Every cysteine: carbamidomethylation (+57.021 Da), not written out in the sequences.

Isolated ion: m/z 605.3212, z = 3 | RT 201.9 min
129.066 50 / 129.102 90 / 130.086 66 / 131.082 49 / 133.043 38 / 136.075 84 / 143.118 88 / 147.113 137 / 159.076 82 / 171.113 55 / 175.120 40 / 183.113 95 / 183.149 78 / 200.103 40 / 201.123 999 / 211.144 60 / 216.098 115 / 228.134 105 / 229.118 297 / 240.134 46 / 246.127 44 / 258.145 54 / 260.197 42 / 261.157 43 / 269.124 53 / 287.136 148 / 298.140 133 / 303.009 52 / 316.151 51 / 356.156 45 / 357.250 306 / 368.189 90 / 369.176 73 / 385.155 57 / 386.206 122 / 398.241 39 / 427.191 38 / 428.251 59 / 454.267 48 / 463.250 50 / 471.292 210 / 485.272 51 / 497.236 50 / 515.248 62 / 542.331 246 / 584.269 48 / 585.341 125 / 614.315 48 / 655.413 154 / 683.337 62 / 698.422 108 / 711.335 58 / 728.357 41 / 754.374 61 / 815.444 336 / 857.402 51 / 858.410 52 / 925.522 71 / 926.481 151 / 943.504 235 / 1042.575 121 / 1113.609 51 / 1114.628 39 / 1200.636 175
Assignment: DLSAGAVSAVQCIANPIK
Reliability: high
Matched intensity: 79%; Cleavages seen: 14 of 17; Organism: Homo sapiens; Neutral mass: 1812.942 Da; Order taken from the database: D1-L2, A4-A6
Annotated peaks: internal-AG at 129.066, y1-18 at 129.102, y1-17 at 130.086, internal-SA-28 at 131.082, immonium C(cam) at 133.043, internal-AV-28 at 143.118, y1 at 147.113, internal-SA at 159.076, internal-AV at 171.113, internal-PI-28 at 183.149, internal-AGA at 200.103, a2 at 201.123, internal-PI at 211.144, internal-SAG at 216.098, internal-VQ at 228.134, b2 at 229.118, internal-AVS-18 at 240.134, internal-AVS at 258.145, y2 at 260.197, internal-SAGA at 287.136, b3-18 at 298.140, b3 at 316.151, y3 at 357.250, b4-18 at 369.176, internal-SAVQ at 386.206, y4-17 at 454.267, y4 at 471.292, b6-18 at 497.236, b6 at 515.248, y5 at 542.331, b7 at 614.315, y6 at 655.413, b8-18 at 683.337, b9-18 at 754.374, y7 at 815.444, y8-17 at 926.481, y8 at 943.504, y9 at 1042.575, y10 at 1113.609, y11 at 1200.636

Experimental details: The sample was prepared from Homo sapiens. The sample: material: high-grade serous ovarian tumour tissue; clinical group: high-grade serous ovarian cancer. Peptides were generated by digestion with trypsin. These are HCD spectra.